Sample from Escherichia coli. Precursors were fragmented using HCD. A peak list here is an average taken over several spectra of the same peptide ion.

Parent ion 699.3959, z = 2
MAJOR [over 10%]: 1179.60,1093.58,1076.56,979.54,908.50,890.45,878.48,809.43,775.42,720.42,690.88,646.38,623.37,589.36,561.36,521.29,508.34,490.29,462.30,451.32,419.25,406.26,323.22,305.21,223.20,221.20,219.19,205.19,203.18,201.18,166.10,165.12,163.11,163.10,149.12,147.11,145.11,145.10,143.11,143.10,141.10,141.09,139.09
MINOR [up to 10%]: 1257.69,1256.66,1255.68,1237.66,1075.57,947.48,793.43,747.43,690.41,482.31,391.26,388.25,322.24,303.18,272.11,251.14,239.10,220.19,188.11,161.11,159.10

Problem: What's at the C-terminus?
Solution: K = lysine.

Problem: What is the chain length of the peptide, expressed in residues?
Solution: 8 residues.

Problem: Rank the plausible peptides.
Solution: [iTRAQ8plex]-NAVGEN[Deamidated]GK[iTRAQ8plex] (0.99)

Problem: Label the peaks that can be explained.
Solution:
305.21: intact tag
391.26: a1
419.25: b1
451.32: y1
462.30: a2
490.29: b2
508.34: y2
561.36: a3
589.36: b3
623.37: y3
646.38: b4
690.88: prec-NH3^2
747.43: a5
775.42: b5
809.43: y5
890.45: b6
908.50: y6
947.48: b7
979.54: y7

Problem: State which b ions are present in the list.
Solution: b1, b2, b3, b4, b5, b6 and b7.

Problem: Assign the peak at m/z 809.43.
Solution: The ion at m/z 809.43 is y5, corresponding to the last 5 residues (GENGK), charge 1+.

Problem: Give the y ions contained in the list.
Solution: y1, y2, y3, y5, y6 and y7.